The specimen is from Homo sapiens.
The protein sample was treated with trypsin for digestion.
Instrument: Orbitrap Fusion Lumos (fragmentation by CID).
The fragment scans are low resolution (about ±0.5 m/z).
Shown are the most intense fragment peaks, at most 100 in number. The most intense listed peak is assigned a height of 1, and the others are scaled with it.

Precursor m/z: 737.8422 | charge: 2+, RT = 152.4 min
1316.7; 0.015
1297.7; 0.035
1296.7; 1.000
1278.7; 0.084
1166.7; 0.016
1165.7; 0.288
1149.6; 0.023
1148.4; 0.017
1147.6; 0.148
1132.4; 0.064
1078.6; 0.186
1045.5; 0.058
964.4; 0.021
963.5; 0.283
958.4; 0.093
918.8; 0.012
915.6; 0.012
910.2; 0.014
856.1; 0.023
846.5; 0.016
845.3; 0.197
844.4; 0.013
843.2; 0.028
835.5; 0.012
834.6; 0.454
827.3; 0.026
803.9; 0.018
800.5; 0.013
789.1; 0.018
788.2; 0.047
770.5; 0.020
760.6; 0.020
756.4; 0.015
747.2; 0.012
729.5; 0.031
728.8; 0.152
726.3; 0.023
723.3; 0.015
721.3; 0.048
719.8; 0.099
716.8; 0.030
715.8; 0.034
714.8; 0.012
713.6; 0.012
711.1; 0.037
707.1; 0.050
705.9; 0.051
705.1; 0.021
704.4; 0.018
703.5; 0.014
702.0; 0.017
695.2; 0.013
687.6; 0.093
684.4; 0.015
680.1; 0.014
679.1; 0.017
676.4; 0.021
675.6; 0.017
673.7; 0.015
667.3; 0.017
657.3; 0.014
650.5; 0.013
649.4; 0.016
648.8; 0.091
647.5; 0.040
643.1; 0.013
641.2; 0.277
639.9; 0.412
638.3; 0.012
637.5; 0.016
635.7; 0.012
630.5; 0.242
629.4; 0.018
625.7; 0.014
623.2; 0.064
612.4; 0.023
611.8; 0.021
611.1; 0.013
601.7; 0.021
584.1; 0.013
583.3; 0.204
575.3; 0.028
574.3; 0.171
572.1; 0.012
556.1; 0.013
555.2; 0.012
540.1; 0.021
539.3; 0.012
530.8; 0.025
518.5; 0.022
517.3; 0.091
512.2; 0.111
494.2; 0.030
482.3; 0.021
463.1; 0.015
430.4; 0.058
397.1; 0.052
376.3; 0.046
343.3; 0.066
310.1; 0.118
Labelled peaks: y2 at 310.1; y3 at 397.1; y4 at 512.2; y5 at 641.2; y6 at 788.2; y7 at 845.3; y8 at 958.4; y9 at 1045.5; y10 at 1132.4; b1 at 343.3; b2 at 430.4; b3 at 517.3; b4 at 630.5; b5 at 687.6; b6 at 834.6; b7 at 963.5; b8 at 1078.6; b9 at 1165.7; b10 at 1296.7; y4-18 at 494.2; y5-18 at 623.2; y7-18 at 827.3; b4-18 at 612.4; b9-18 at 1147.6; b10-18 at 1278.7; parent-18(2+) at 728.8; b3 isotope at 518.5; y6 isotope at 789.1; b6 isotope at 835.5; y7 isotope at 846.5; b7 isotope at 964.4; b9 isotope at 1166.7; b10 isotope at 1297.7
Putative peptide: [TMT6plex]-LSSLGFEDSMC[Carbamidomethyl] (prob. 0.99)
Formula: C59[13C]4H100N13[15N]O22S2; Precursor mass error: +1.1 ppm; Backbone bonds with an ion: 10 of 10; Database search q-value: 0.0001; From protein: Isoform 4 of Putative EP400-like protein (EP400P1, Q6ZTU2-5); Protein positions: 346-356; Stretches of unproven order: none